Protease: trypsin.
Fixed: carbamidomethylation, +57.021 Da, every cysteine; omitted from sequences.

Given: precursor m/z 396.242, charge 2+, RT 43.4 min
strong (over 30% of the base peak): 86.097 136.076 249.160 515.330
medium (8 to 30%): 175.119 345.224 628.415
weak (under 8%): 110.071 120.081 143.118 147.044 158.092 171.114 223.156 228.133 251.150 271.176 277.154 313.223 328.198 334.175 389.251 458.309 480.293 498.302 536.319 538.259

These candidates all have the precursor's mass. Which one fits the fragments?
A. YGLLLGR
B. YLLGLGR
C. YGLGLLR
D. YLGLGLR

D
Per candidate, the matched b and y ions number 5 for A, 5 for B, 4 for C and 7 for D.

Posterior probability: 0.99
Ions assigned:
  86.10 L/I immonium
  136.08 Y immonium
  143.12 internal LG-CO
  158.09 y1-NH3
  171.11 internal LG
  175.12 y1
  228.13 internal GLG
  249.16 a2
  271.18 y2-NH3
  277.15 b2
  328.20 y3-NH3
  334.18 b3
  345.22 y3
  458.31 y4
  498.30 y5-NH3
  515.33 y5
  628.42 y6